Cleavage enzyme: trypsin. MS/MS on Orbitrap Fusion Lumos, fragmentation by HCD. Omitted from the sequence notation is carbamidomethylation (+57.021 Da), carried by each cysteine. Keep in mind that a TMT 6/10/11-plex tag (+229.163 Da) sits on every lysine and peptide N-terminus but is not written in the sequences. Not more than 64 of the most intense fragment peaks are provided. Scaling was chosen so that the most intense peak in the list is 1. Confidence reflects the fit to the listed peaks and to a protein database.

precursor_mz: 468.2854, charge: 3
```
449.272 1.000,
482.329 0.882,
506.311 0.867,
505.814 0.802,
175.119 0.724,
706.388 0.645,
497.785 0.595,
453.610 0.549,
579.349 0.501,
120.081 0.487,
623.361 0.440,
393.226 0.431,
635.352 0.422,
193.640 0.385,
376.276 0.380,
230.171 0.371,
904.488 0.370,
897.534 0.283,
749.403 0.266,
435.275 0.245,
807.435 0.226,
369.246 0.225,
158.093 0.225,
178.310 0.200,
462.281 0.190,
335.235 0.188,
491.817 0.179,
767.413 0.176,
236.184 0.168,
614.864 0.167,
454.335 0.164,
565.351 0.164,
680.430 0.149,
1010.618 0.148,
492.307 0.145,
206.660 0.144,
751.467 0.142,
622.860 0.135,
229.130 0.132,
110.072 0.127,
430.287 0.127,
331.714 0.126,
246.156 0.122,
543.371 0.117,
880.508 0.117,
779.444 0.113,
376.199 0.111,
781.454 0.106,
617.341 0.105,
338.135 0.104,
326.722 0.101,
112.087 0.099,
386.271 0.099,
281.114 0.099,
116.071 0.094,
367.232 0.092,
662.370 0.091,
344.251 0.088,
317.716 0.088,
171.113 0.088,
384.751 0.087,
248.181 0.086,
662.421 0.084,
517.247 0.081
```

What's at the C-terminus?
R, arginine.

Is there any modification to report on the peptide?
No, none to report.

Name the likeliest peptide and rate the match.
RIPTAELFAR, 0.99

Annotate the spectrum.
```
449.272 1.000 b6++,
482.329 0.882 b2-NH3,
506.311 0.867 y4,
505.814 0.802 b7++,
175.119 0.724 y1,
706.388 0.645 y6,
497.785 0.595 unassigned,
453.610 0.549 unassigned,
579.349 0.501 b8++,
120.081 0.487 imm. F,
623.361 0.440 unassigned,
393.226 0.431 y3,
635.352 0.422 y5,
193.640 0.385 b1++,
376.276 0.380 unassigned,
230.171 0.371 tag ion,
904.488 0.370 y8,
897.534 0.283 b6,
749.403 0.266 unassigned,
435.275 0.245 unassigned,
807.435 0.226 y7,
369.246 0.225 unassigned,
158.093 0.225 y1-NH3,
178.310 0.200 unassigned,
462.281 0.190 parent-H2O+++,
335.235 0.188 unassigned,
491.817 0.179 unassigned,
767.413 0.176 unassigned,
236.184 0.168 unassigned,
614.864 0.167 b9++,
454.335 0.164 unassigned,
565.351 0.164 unassigned,
680.430 0.149 b4-NH3,
1010.618 0.148 b7,
492.307 0.145 unassigned,
206.660 0.144 unassigned,
751.467 0.142 b5-NH3,
622.860 0.135 unassigned,
229.130 0.132 y2-NH3,
110.072 0.127 unassigned,
430.287 0.127 unassigned,
331.714 0.126 unassigned,
246.156 0.122 y2,
543.371 0.117 unassigned,
880.508 0.117 b6-NH3,
779.444 0.113 unassigned,
376.199 0.111 y3-NH3,
781.454 0.106 unassigned,
617.341 0.105 y5-H2O,
338.135 0.104 unassigned,
326.722 0.101 unassigned,
112.087 0.099 imm. R-NH3,
386.271 0.099 b1,
281.114 0.099 unassigned,
116.071 0.094 unassigned,
367.232 0.092 unassigned,
662.370 0.091 unassigned,
344.251 0.088 unassigned,
317.716 0.088 unassigned,
171.113 0.088 unassigned,
384.751 0.087 b5++,
248.181 0.086 unassigned,
662.421 0.084 unassigned,
517.247 0.081 unassigned
```